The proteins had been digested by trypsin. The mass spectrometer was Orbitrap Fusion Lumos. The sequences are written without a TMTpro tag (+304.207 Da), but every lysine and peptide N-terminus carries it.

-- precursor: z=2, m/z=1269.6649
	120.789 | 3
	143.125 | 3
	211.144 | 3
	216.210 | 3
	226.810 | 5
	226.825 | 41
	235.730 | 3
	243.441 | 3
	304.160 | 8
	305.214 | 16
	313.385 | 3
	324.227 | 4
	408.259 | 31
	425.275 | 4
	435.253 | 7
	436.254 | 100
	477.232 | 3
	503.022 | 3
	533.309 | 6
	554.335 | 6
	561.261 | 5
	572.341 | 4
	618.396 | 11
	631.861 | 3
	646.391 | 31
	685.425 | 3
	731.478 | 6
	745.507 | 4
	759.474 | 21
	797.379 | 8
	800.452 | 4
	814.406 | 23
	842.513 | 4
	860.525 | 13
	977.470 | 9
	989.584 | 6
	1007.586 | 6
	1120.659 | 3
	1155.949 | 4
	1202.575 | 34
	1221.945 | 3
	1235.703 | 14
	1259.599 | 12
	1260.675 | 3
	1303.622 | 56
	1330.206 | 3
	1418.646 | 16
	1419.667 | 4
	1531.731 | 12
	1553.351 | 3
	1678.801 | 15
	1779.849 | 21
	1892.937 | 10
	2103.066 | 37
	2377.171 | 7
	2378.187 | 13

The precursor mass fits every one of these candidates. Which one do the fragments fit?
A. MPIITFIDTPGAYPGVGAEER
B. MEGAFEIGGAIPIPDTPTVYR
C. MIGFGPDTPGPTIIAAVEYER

Best fit: A

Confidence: confident
Assignments:
- 211.144: internal-PI
- 304.160: y2
- 305.214: whole tag
- 324.227: internal-PII
- 408.259: a1
- 425.275: internal-PIIT
- 436.254: b1
- 477.232: internal-TFID
- 533.309: b2
- 561.261: y5
- 572.341: internal-PIITF
- 618.396: a3
- 646.391: b3
- 685.425: internal-PIITFI
- 731.478: a4
- 759.474: b4
- 797.379: y8-NH3
- 814.406: y8
- 842.513: b5-H2O
- 860.525: b5
- 977.470: y9
- 989.584: b6-H2O
- 1007.586: b6
- 1120.659: b7
- 1202.575: y12
- 1235.703: b8
- 1303.622: y13
- 1418.646: y14
- 1531.731: y15
- 1678.801: y16
- 1779.849: y17
- 1892.937: y18
- 2103.066: y20